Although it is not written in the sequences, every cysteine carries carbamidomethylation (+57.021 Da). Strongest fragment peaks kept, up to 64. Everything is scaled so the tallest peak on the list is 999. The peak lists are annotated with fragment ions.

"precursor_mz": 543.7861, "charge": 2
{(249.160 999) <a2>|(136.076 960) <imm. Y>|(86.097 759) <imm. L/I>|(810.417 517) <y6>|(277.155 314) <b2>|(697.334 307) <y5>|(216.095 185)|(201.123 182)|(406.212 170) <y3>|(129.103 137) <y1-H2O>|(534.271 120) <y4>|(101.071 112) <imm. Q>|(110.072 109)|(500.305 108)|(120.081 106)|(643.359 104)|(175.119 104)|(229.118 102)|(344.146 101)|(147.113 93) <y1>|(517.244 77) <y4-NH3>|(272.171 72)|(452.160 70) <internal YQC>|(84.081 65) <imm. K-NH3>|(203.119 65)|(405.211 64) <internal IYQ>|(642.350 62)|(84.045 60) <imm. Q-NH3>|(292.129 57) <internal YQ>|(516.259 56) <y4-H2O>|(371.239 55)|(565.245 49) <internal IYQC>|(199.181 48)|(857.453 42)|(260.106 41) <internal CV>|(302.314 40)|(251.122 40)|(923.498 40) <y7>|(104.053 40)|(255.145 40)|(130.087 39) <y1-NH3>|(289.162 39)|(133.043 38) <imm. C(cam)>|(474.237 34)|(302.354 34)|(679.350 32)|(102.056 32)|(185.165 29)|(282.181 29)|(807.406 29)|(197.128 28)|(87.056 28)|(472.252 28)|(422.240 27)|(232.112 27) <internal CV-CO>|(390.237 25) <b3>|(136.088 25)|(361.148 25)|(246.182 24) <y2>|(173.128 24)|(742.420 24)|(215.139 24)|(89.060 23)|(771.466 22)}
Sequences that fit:
* YIIYQCVK [0.99]
Precursor mass error: -0.3 ppm
Measured neutral mass: 1085.558 Da
Order not shown by the fragments: none

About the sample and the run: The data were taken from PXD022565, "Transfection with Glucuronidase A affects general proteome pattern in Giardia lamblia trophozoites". Sample: Giardia duodenalis assemblage B. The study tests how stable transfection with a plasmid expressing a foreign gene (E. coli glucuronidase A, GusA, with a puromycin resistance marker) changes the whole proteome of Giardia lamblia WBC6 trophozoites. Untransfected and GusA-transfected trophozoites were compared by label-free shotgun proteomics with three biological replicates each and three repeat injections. Conditions of this sample: strain: WBC6; material: trophozoites; genotype: wild type (untransfected); medium: modified TYI-S-33. The protease used was trypsin. The fragmentation method was HCD, and the measurements were made on Q Exactive HF.